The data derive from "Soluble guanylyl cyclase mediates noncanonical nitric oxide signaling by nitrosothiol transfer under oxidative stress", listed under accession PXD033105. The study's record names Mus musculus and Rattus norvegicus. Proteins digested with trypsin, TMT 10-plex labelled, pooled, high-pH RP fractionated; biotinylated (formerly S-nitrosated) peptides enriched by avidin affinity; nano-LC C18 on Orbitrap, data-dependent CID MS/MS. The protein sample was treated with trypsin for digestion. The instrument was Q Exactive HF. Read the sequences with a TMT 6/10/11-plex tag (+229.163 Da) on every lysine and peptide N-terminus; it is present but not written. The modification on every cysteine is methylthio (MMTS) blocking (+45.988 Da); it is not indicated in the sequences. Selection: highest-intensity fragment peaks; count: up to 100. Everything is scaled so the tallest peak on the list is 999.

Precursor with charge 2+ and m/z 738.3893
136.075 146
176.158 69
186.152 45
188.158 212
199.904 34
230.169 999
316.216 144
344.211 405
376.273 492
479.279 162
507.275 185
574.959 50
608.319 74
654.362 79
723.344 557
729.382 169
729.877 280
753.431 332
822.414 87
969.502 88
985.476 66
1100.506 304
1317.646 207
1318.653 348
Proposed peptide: NYTDVYDK (99%)
Monoisotopic mass: 1474.7710 Da
Bond coverage: 7 of 7
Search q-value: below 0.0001
Observed mass: 1474.764 Da
Order taken from the database: none
Ion assignments: 136.075 is Y immonium, 230.169 is tag ion, 316.216 is a1, 344.211 is b1, 376.273 is y1, 479.279 is a2, 507.275 is b2, 608.319 is b3, 654.362 is y3, 723.344 is b4, 729.382 is p-18^2, 729.877 is p-17^2, 753.431 is y4, 822.414 is b5, 969.502 is y6, 985.476 is b6, 1100.506 is b7